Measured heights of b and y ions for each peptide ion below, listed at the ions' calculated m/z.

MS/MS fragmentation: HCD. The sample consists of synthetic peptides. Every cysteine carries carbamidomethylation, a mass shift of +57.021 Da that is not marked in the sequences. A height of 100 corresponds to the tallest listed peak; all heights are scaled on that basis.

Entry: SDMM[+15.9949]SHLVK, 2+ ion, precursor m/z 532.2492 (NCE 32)
147.113 ... 100 <y1>;
203.066 ... 66 <b2>;
246.181 ... 51 <y2>;
334.107 ... 29 <b3>;
359.265 ... 27 <y3>;
365.699 ... 7 <y6^2+>;
409.662 ... 3 <b7^2+>;
431.220 ... 92 <y7^2+>;
481.142 ... 10 <b4>;
488.733 ... 28 <y8^2+>;
496.324 ... 26 <y4>;
568.174 ... 5 <b5>;
583.356 ... 84 <y5>;
705.233 ... 23 <b6>;
730.392 ... 64 <y6>;
818.317 ... 41 <b7>;
861.432 ... 55 <y7>;
917.386 ... 29 <b8>;
976.459 ... 10 <y8>

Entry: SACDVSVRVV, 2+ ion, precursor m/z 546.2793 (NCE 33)
118.086 ... 2 <y1>;
159.076 ... 20 <b2>;
217.155 ... 2 <y2>;
319.107 ... 10 <b3>;
373.256 ... 18 <y3>;
434.134 ... 12 <b4>;
467.245 ... 8 <y8^2+>;
472.324 ... 19 <y4>;
533.202 ... 2 <b5>;
559.356 ... 100 <y5>;
658.425 ... 66 <y6>;
773.452 ... 79 <y7>;
875.404 ... 4 <b8>;
933.482 ... 50 <y8>;
1004.519 ... 2 <y9>

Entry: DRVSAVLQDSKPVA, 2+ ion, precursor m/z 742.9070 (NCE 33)
189.123 ... 6 <y2>;
272.135 ... 3 <b2>;
286.176 ... 100 <y3>;
371.204 ... 4 <b3>;
414.271 ... 6 <y4>;
435.246 ... 1 <b8^2+>;
458.236 ... 2 <b4>;
492.759 ... 1 <b9^2+>;
501.303 ... 10 <y5>;
529.273 ... 6 <b5>;
616.330 ... 3 <y6>;
628.341 ... 28 <b6>;
648.849 ... 20 <b12^2+>;
685.394 ... 7 <y13^2+>;
698.383 ... 6 <b13^2+>;
741.425 ... 22 <b7>;
744.389 ... 2 <y7>;
857.473 ... 2 <y8>;
869.484 ... 24 <b8>;
956.541 ... 2 <y9>;
984.511 ... 55 <b9>;
1071.543 ... 26 <b10>;
1199.638 ... 62 <b11>

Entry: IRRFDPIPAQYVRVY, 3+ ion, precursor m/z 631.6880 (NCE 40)
182.081 ... 9 <y1>;
213.650 ... 6 <b3^2+>;
287.185 ... 2 <b4^2+>;
344.698 ... 100 <b5^2+>;
393.224 ... 6 <b6^2+>;
426.294 ... 2 <b3>;
437.251 ... 2 <y3>;
449.767 ... 2 <b7^2+>;
536.319 ... 2 <y4>;
597.841 ... 3 <b10^2+>;
688.389 ... 3 <b5>;
699.382 ... 4 <y5>;
827.441 ... 3 <y6>;
898.478 ... 4 <y7>;
995.531 ... 12 <y8>;
1205.668 ... 14 <y10>

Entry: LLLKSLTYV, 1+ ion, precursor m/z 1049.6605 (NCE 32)
227.175 ... 100 <b2>;
281.150 ... 5 <y2>;
340.259 ... 33 <b3>;
382.197 ... 3 <y3>;
468.354 ... 25 <b4>;
555.386 ... 62 <b5>;
668.471 ... 36 <b6>;
710.408 ... 37 <y6>;
769.518 ... 36 <b7>;
823.492 ... 16 <y7>;
932.582 ... 27 <b8>

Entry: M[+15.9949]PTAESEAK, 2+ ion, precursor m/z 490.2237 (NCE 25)
147.113 ... 22 <y1>;
218.150 ... 100 <y2>;
245.095 ... 93 <b2>;
317.656 ... 4 <y6^2+>;
346.143 ... 11 <b3>;
347.193 ... 13 <y3>;
368.180 ... 5 <y7^2+>;
416.706 ... 42 <y8^2+>;
417.180 ... 6 <b4>;
434.225 ... 65 <y4>;
546.223 ... 9 <b5>;
563.267 ... 41 <y5>;
634.304 ... 49 <y6>;
735.352 ... 98 <y7>;
762.297 ... 30 <b7>;
832.405 ... 82 <y8>;
833.335 ... 7 <b8>